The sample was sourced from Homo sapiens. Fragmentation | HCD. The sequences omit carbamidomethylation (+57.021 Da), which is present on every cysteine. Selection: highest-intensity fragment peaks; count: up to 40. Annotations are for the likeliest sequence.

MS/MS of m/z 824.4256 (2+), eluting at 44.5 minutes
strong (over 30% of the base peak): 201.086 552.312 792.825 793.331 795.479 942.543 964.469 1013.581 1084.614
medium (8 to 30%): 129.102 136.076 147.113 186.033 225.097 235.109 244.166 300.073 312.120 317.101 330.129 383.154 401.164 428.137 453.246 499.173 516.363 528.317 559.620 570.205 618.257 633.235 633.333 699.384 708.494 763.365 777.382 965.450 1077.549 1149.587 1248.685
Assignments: 147.113 is y1 +K | 244.166 is y2 +P | 528.317 is y5 +GQV | 795.479 is y8 +PGL | 942.543 is y9 +F | 1013.581 is y10 +A | 1084.614 is y11 +A | 201.086 is b2 +EA | 330.129 is b3 +E | 401.164 is b4 +A | 129.102 is y1-H2O | 312.120 is b3-H2O | 383.154 is b4-H2O | 235.109 is int. AY | 453.246 is int. PGLGQ | 552.312 is int. PGLGQV | 136.076 is immonium Y
Best hit: EAEAYAAFPGLGQVPK
ID confidence: 99%
Could also be: -
Elemental formula: C76H114N18O23; Calculated mass: 1646.8304 Da; Precursor error: +3.8 ppm; Cleavages seen: 10 of 15; Source protein: Zinc finger protein SNAI1 (SNAI1, O95863); Species: Homo sapiens; Observed mass: 1646.837 Da